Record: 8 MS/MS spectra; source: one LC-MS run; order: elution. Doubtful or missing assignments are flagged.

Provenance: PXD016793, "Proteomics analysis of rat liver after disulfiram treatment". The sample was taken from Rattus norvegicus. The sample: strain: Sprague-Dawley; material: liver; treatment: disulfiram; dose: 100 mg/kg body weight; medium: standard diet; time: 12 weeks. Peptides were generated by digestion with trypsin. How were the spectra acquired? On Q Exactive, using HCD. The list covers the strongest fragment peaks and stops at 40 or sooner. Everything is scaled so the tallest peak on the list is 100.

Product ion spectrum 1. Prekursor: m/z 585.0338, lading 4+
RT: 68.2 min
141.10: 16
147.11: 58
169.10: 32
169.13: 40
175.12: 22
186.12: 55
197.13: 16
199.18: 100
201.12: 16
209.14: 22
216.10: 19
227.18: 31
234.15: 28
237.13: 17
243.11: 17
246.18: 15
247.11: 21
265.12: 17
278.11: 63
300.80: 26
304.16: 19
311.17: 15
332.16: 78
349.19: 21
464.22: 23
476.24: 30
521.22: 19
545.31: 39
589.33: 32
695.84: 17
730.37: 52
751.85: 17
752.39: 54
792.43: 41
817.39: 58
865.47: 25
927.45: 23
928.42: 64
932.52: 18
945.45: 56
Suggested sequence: [Carbamidomethyl]-YKPVC[Carbamidomethyl]NQVEC[Carbamidomethyl]HLYLNQSK
Conf.: toss-up, 40%
Alternative assignments: YK[Carbamidomethyl]PVC[Carbamidomethyl]NQVEC[Carbamidomethyl]HLYLNQSK [long shot, 35%]
Too few site-determining ions to place the modification firmly.
Identified fragments, taking the likeliest candidate: [(332.16, "b2-NH3"), (147.11, "y1"), (752.39, "y6"), (545.31, "b4"), (589.33, "y5"), (476.24, "y4"), (234.15, "y2"), (865.47, "y7"), (464.22, "y11(3+)"), (349.19, "b2"), (695.84, "y11(2+)")]

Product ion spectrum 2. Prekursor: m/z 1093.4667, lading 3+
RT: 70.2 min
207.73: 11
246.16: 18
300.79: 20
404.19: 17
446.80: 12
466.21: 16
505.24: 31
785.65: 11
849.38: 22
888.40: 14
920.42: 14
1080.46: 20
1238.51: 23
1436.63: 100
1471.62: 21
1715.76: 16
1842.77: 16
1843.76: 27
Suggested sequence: AADAHVDAHYYEQNEQPTGTC[Carbamidomethyl]AAC[Carbamidomethyl]ITGGN[Deamidated]R
Conf.: very likely, 85%
Formula: C134H200N42O51S2
Calculated mass: 3277.3789 Da
Explained intensity: 78%
Cleavages seen: 10 of 29
Protein: Adenosine kinase (Adk, Q64640)
Identified fragments: [(1436.63, "y14"), (505.24, "y5"), (1843.76, "b16 M+1"), (1238.51, "y12"), (849.38, "y8"), (1471.62, "b13"), (1080.46, "y10"), (404.19, "y4"), (466.21, "b5"), (1842.77, "b16"), (920.42, "y9"), (888.40, "b9")]

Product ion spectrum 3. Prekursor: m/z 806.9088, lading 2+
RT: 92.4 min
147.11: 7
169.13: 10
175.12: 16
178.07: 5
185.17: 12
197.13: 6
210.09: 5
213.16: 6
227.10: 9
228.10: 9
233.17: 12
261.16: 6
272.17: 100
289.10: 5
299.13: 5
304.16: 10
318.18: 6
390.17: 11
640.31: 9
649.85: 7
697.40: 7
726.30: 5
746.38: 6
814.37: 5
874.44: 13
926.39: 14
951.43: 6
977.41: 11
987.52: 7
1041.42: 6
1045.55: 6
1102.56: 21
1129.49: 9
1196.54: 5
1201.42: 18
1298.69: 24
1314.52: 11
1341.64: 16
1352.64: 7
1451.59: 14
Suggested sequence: IVGSN[Deamidated]ASQLAHFDPR
Conf.: long shot, 20%
Alternative assignments: IVGSNASQ[Deamidated]LAHFDPR [long shot, 15%]; FLGSYTSYDYLKR [long shot, 5%]
Identified fragments, taking the likeliest candidate: [(272.17, "y2"), (175.12, "y1"), (1341.64, "b13"), (185.17, "a2"), (213.16, "b2")]

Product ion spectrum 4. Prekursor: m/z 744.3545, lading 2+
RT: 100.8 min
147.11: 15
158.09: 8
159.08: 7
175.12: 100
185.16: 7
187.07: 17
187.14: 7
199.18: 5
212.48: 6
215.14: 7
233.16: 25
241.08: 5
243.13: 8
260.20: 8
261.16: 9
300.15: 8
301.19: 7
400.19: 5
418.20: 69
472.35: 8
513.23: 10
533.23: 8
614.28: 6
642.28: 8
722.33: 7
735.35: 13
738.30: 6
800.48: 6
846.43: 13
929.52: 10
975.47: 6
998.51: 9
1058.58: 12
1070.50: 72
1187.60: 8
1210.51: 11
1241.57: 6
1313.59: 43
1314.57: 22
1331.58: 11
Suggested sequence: FLTEELSLDQDR plus a sodium ion in place of a proton (+21.982 Da), site not determined
Conf.: very likely, 90%
Protein: D-dopachrome decarboxylase (Ddt, P80254)
Identified fragments: [(175.12, "y1"), (1070.50, "b9"), (418.20, "y3"), (1313.59, "b11"), (233.16, "a2"), (846.43, "y7"), (735.35, "precursor-H2O(2+)"), (1210.51, "y10-NH3"), (513.23, "b4"), (261.16, "b2"), (642.28, "b5"), (243.13, "internal-EL"), (533.23, "y4"), (158.09, "y1-NH3"), (215.14, "internal-LT"), (187.14, "internal-LT-CO"), (975.47, "y8"), (614.28, "y10(2+)"), (400.19, "y3-H2O")]

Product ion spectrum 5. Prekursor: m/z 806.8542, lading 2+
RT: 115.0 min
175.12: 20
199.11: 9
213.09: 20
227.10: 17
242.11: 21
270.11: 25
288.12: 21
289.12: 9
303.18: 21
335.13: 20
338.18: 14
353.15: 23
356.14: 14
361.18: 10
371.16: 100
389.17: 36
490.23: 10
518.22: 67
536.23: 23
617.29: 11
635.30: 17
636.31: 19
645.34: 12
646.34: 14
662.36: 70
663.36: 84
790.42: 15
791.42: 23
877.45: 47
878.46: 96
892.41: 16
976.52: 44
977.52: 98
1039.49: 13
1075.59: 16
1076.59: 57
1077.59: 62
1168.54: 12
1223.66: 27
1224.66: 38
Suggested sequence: MSPEEFTEIMN[Deamidated]QR
Conf.: likely, 75%
Identified fragments: [(303.18, "y2"), (175.12, "y1"), (892.41, "y7"), (1039.49, "y8"), (1168.54, "y9")]

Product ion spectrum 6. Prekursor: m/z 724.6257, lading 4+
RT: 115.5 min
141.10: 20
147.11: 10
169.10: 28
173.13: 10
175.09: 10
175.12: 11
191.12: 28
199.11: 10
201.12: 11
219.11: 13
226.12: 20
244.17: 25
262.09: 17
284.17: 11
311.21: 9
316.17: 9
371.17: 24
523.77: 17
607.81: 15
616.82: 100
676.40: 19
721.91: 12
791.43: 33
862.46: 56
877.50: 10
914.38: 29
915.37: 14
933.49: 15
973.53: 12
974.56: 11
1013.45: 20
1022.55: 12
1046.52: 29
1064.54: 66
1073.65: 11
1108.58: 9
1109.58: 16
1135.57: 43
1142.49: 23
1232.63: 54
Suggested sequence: VMDHPGNYVEPTIVTGLVH[Carbamidomethyl]DAPIVHK
Conf.: long shot, 35%
Identified fragments: [(914.38, "b8"), (1142.49, "b10"), (1013.45, "b9"), (721.91, "y13(2+)"), (973.53, "y8"), (284.17, "y2"), (877.50, "y16(2+)"), (147.11, "y1")]

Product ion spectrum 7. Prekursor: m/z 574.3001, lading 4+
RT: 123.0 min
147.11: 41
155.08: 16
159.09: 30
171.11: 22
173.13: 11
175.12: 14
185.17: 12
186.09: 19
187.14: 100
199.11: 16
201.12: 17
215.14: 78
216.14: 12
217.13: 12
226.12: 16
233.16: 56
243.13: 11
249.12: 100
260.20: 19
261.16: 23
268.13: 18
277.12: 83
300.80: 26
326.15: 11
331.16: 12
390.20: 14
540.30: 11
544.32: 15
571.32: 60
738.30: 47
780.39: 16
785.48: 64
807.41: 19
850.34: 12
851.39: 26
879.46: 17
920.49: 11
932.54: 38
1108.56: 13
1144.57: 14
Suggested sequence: FEIFPTSISKDELQN[Deamidated]HFIK
Conf.: toss-up, 60%
Alternative assignments: FEIFPTSISKDELQ[Deamidated]NHFIK [long shot, 25%]
Too few site-determining ions to place the modification firmly.
Protein: UDP-glucuronosyltransferase (LOC134478834, A0ABK0L4Q8)
Identified fragments, taking the likeliest candidate: [(249.12, "a2"), (277.12, "b2"), (147.11, "y1"), (260.20, "y2"), (879.46, "y15(2+)"), (544.32, "y4"), (390.20, "b3"), (1144.57, "y9"), (331.16, "internal-SKD")]

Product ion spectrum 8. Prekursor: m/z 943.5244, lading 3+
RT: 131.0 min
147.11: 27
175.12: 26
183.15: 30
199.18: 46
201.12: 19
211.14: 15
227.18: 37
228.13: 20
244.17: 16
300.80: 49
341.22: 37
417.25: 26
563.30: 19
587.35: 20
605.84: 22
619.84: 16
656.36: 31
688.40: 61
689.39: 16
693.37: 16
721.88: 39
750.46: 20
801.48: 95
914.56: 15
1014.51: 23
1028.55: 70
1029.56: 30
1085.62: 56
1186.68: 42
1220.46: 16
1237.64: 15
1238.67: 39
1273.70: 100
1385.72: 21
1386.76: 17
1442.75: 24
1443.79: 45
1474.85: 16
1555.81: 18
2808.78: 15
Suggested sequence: ILESDRK[Carbamidomethyl]EPLFGISTGNIITGLAAGAK
Conf.: toss-up, 55%
Alternative assignments: ILE[Carbamidomethyl]SDRKEPLFGISTGNIITGLAAGAK [long shot, 10%]; ILESDRKE[Carbamidomethyl]PLFGISTGNIITGLAAGAK [long shot, 5%]
Too few site-determining ions to place the modification firmly.
Identified fragments, taking the likeliest candidate: [(1273.70, "y14"), (801.48, "y9"), (1028.55, "b8"), (688.40, "y8"), (1085.62, "y12"), (199.18, "a2"), (1443.79, "y16"), (1186.68, "y13"), (1238.67, "b10"), (721.88, "b12(2+)"), (341.22, "internal-NII"), (227.18, "b2"), (183.15, "internal-PL-CO"), (147.11, "y1"), (417.25, "y5"), (1442.75, "b12"), (1385.72, "b11"), (228.13, "internal-NI"), (587.35, "y7"), (201.12, "y2-NH3"), (563.30, "b9(2+)"), (619.84, "b10(2+)"), (693.37, "b11(2+)"), (914.56, "y10"), (211.14, "internal-PL")]